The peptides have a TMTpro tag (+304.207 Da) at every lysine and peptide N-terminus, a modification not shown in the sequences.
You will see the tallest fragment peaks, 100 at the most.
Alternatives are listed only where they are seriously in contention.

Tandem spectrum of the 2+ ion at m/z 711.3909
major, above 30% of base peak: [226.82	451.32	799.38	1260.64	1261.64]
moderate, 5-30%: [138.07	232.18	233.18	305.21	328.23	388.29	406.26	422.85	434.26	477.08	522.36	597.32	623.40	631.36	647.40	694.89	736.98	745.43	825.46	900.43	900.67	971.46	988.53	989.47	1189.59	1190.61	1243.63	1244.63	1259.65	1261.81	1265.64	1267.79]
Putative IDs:
1. EYSDTAK (0.99)
Monoisotopic mass: 1420.7695 Da | Mass error: -1.6 ppm | Matched intensity: 32% | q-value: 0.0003 | Measured neutral mass: 1420.767 Da
Marked peaks:
b4 799.38
y1 451.32
b1 434.26
y5 825.46
y3 623.40
y6 988.53
a1 406.26
y2 522.36
b5 900.43
b2 597.32
b6 971.46
intact tag 305.21

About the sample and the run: The proteins underwent trypsin digestion. Instrument = Orbitrap Fusion Lumos.